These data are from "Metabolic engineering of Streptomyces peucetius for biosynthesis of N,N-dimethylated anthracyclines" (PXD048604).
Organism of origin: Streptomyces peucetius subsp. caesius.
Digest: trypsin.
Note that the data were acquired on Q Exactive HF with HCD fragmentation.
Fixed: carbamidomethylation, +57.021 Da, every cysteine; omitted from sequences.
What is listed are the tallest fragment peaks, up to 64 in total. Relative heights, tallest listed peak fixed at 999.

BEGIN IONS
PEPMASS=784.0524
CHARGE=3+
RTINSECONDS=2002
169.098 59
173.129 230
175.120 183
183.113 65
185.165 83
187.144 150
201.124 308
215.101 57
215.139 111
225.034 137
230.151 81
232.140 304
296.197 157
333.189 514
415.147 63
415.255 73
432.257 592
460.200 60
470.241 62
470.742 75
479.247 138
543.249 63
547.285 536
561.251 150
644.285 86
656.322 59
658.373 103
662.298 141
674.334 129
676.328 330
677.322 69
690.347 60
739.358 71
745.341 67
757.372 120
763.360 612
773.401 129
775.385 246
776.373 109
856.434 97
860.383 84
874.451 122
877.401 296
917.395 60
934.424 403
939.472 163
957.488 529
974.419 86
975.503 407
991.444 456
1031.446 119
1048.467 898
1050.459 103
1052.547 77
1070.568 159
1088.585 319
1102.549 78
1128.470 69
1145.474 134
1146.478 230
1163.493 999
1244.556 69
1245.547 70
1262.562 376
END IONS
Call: VTITKDDTTIVDGGGNSEDVTGR
Match confidence: confident, 99%
Precursor error: +2.5 ppm
Explained intensity: 80%
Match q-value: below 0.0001
What each peak is:
| m/z | ion |
|---|---|
| 173.13 | a2 |
| 175.12 | y1 |
| 183.11 | b2-18 |
| 187.14 | internal TI-28 |
| 201.12 | b2 |
| 215.10 | internal VD |
| 215.14 | internal TI |
| 230.15 | internal TK |
| 232.14 | y2 |
| 296.20 | b3-18 |
| 333.19 | y3 |
| 415.26 | b4 |
| 432.26 | y4 |
| 479.25 | b9-18^2 |
| 547.29 | y5 |
| 658.37 | b6 |
| 676.33 | y6 |
| 745.34 | y7-18 |
| 763.36 | y7 |
| 773.40 | b7 |
| 856.43 | b8-18 |
| 860.38 | y8-17 |
| 874.45 | b8 |
| 877.40 | y8 |
| 917.40 | y9-17 |
| 934.42 | y9 |
| 957.49 | b9-18 |
| 974.42 | y10-17 |
| 975.50 | b9 |
| 991.44 | y10 |
| 1031.45 | y11-17 |
| 1048.47 | y11 |
| 1070.57 | b10-18 |
| 1088.59 | b10 |
| 1145.47 | y12-18 |
| 1163.49 | y12 |
| 1244.56 | y13-18 |
| 1245.55 | y13-17 |
| 1262.56 | y13 |